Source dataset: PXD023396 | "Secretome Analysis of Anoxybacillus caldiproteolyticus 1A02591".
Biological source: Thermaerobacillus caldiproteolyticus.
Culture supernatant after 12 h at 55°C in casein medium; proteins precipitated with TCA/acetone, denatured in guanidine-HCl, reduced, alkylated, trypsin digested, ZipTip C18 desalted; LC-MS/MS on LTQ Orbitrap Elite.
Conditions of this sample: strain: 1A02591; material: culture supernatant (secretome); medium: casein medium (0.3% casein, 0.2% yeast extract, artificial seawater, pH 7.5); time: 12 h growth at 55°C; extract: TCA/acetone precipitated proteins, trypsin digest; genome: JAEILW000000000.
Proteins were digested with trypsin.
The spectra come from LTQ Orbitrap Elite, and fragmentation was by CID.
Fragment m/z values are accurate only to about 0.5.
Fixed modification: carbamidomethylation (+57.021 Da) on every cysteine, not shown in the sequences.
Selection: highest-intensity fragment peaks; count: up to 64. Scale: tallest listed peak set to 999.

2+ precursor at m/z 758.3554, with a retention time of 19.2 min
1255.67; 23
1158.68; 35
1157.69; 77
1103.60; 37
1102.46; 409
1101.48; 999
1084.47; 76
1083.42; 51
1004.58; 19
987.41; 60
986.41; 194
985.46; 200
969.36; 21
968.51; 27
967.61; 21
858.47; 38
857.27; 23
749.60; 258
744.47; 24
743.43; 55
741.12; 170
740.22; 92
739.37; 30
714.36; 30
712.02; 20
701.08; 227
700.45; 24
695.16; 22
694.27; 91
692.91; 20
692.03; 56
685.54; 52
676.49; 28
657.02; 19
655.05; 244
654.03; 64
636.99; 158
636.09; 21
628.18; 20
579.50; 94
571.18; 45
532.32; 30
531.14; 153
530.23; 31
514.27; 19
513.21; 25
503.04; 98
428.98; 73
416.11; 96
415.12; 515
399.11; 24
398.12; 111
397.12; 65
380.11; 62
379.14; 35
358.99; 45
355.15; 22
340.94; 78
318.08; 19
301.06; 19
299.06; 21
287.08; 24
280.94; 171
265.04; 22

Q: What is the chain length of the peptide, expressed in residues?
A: It contains 14 residues.

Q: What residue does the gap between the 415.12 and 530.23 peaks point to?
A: Subtraction gives 115.11, which matches the residue mass of aspartate (D) (115.03).

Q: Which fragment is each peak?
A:
- b10, 1101.48
- y4, 415.12
- b10 isotope, 1102.46
- parent-H2O²⁺, 749.60
- y13²⁺ or b7, 701.08
- y9, 985.46
- b9, 986.41
- y12²⁺, 636.99
- b5, 531.14
- b4-H2O or y4-NH3, 398.12
- a5, 503.04
- b4, 416.11
- y11²⁺, 579.50
- b10-NH3, 1084.47
- y4-H2O, 397.12
- b9 isotope, 987.41
- b3, 358.99
- b6-NH3, 571.18
- y5, 530.23
- b5 isotope, 532.32
- b8, 857.27
- y3, 318.08
- y3-NH3, 301.06

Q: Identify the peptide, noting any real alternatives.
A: DKDGDGLREDPNGK (98%)

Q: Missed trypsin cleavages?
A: Yes, 2: after K2 and R8.